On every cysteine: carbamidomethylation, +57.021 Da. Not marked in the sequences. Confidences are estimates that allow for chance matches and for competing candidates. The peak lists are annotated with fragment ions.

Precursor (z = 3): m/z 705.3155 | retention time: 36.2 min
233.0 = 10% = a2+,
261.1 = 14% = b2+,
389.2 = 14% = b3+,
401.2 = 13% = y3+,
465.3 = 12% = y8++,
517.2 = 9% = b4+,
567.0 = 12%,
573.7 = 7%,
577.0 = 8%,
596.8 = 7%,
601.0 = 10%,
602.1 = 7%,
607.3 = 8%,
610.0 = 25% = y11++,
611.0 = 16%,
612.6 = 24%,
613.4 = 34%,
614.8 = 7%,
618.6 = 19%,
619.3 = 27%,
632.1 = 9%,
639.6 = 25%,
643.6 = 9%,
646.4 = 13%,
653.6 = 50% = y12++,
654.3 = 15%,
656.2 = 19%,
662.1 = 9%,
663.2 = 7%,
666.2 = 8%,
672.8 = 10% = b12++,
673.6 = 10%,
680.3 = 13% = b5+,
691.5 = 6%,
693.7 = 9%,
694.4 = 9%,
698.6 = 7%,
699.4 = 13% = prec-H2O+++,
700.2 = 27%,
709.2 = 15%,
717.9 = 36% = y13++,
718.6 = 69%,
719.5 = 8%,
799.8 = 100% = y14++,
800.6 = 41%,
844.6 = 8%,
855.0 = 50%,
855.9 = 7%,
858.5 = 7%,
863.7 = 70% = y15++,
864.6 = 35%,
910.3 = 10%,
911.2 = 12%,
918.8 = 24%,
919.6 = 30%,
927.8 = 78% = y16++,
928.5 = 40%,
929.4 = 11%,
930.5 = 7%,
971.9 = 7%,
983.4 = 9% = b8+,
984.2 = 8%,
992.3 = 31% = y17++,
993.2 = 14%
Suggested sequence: MEQQYESSSDGTEKLPER, probability 99%
Modified residues: none
Precursor mass error: -1.1 ppm
Intensity explained: 40%
Protein's organism: Homo sapiens
Measured neutral mass: 2112.925 Da
Order taken from the database: S9-D10, G11-T12, E13-L15, P16-R18

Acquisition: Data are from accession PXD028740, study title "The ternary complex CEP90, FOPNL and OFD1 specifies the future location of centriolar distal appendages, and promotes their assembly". Species sampled: Homo sapiens. Recorded for this sample: strain: HEK293 Flp-In T-REx; material: centrosome-nucleus complexes; extract: streptavidin pull-down (BioID). Proteins were digested with trypsin. Acquired on Orbitrap Fusion with CID. Low-resolution MS/MS; allow 0.5 m/z on fragment masses.